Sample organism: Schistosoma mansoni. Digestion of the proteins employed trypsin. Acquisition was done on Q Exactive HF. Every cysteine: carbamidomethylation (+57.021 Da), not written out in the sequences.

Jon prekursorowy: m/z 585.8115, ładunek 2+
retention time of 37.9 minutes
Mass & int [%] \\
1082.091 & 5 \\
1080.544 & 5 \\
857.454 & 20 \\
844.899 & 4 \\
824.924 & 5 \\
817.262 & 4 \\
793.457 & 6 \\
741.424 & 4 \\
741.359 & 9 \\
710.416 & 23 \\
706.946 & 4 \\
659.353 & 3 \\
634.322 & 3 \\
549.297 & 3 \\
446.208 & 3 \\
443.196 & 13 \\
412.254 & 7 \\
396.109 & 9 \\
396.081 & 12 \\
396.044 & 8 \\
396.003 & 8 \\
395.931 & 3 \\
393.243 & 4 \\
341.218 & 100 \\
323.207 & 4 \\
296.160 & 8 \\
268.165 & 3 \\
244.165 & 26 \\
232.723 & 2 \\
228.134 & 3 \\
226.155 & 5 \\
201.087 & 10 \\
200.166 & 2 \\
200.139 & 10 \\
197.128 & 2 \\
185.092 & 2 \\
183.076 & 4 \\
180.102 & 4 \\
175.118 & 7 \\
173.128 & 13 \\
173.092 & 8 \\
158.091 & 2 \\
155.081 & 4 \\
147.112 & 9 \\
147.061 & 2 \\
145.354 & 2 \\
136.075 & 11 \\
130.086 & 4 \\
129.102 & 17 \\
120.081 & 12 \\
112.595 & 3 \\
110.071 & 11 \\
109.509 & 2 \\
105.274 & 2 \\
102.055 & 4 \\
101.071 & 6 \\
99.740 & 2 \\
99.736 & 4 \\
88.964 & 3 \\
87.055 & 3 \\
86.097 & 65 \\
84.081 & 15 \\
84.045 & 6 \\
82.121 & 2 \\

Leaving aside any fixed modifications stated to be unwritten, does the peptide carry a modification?
Yes, it bears oxidation on M4.

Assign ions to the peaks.
147.11 y1, 244.17 y2, 341.22 y3, 412.25 y4, 710.42 y7, 857.45 y8, 201.09 b2, 129.10 y1-H2O, 130.09 y1-NH3, 226.16 y2-H2O, 323.21 y3-H2O, 793.46 y8-CH4SO, 183.08 b2-H2O, 296.16 b3-H2O, 443.20 b4-H2O, 741.36 b7-H2O, 102.06 a1, 173.09 a2, 200.14 NL-CO internal, 228.13 NL internal, 446.21 IM(+15.99)AN internal, 84.05 immonium E-H2O, 84.08 immonium K-NH3, 86.10 immonium L/I, 87.06 immonium N

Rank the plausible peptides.
EAIM(+15.99)ANLAPPK
Match probability: 99%

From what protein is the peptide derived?
Nuclear migration protein nudC (G4LYV3), residues 87 to 97.

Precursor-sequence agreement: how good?
The computed m/z is 585.8130; the error is therefore -2.6 ppm.

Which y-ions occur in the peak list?
y1, y2, y3, y4, y7 and y8.

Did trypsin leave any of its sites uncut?
No missed cleavages.